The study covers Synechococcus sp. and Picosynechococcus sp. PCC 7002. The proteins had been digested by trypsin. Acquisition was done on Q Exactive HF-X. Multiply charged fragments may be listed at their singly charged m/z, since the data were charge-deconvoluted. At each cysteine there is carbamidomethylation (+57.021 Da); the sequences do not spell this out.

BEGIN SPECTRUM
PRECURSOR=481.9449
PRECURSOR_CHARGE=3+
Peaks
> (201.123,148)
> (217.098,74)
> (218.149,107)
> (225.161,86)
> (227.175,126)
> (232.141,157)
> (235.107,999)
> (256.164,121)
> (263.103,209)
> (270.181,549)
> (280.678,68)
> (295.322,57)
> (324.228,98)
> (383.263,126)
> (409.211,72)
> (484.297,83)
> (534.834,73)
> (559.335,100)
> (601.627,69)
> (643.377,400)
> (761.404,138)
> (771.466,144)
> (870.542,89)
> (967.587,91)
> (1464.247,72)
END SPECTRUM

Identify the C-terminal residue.
K, that is, lysine.

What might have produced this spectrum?
DFITPVKPNTIAK
ID confidence: 99%

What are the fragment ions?
a2: 235.107
y6: 643.377
b2: 263.103
y2-NH3: 201.123
y7: 771.466
y2: 218.149
y9: 967.587
y8: 870.542
y9^2: 484.297
y10^2: 534.834

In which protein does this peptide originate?
Threonine synthase (C7K08_09045, A0A2P7EDC8, Synechococcus lacustris), residues 291 to 303.

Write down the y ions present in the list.
y2, y6, y7, y8, y9 and y10.

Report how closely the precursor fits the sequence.
Theoretical m/z 481.9450; mass error -0.3 ppm.